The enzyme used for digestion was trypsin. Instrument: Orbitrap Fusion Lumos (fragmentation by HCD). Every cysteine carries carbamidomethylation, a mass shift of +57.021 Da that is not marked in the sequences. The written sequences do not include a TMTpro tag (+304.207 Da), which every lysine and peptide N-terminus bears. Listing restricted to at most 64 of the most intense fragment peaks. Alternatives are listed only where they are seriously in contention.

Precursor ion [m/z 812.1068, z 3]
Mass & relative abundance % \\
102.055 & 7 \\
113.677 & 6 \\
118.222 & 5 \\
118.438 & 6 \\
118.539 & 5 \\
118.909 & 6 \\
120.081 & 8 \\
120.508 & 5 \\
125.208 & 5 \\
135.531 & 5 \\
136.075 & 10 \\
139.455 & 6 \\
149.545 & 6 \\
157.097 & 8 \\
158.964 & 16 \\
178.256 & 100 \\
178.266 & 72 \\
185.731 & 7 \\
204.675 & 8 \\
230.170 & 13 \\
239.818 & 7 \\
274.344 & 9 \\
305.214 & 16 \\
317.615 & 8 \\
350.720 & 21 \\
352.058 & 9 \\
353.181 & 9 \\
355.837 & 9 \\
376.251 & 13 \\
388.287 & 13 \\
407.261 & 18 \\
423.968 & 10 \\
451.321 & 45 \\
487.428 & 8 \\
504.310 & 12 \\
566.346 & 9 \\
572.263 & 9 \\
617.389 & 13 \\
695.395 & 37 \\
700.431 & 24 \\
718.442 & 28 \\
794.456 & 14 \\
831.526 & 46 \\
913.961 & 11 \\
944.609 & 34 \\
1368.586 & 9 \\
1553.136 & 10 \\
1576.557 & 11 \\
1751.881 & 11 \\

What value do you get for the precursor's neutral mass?
M = (m/z − 1.00728) × 3 = 2433.299 Da.

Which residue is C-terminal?
Lysine (K).

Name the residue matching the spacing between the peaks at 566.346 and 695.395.
With a residue mass of 129.043, glutamate (E) matches the gap of 129.049.

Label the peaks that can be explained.
m/z 102.055: E immonium
m/z 136.075: Y immonium
m/z 305.214: cleaved tag
m/z 376.251: b(1)
m/z 451.321: y(1)
m/z 504.310: b(2)
m/z 566.346: y(2)
m/z 617.389: b(3)
m/z 695.395: y(3)
m/z 700.431: b(4)-H2O
m/z 718.442: b(4)
m/z 794.456: y(4)
m/z 831.526: b(5)
m/z 944.609: b(6)

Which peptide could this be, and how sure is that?
  AQLTLLGTEMDYVEDK, almost certain

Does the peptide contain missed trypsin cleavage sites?
Zero missed sites.